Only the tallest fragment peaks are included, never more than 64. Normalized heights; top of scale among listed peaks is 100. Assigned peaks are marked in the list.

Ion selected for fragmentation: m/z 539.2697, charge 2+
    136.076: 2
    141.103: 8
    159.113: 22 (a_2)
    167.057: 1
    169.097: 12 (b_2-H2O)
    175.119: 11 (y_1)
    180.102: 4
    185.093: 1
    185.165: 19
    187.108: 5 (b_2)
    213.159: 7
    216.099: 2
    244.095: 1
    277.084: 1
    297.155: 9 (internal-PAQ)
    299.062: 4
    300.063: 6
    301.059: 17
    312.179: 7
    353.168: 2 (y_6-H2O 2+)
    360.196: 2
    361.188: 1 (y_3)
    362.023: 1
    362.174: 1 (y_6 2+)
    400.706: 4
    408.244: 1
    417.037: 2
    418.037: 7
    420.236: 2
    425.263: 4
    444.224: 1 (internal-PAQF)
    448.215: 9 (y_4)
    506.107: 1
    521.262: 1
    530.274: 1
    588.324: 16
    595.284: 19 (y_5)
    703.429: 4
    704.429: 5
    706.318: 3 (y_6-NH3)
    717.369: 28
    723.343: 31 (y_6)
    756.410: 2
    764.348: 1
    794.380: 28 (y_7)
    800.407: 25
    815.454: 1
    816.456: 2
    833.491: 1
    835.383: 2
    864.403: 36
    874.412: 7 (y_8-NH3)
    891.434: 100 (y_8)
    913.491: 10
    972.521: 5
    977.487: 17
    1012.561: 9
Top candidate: SVPAQFSADR (prob. 99%)
Mods: none
Calculated monoisotopic mass: 1076.5251 Da
Organism: Trichoplusia ni
Measured neutral mass: 1076.525 Da

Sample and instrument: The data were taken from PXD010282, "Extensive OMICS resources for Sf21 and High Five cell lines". The study covers Spodoptera frugiperda and Trichoplusia ni. The sample: strain: High Five; material: cells; extract: tryptic peptides, high pH reversed-phase prefractionated; method: MaxQuant Andromeda peak list, HCD FTMS. The digesting enzyme was trypsin. The software merged each recognised isotope cluster into one peak at charge 1.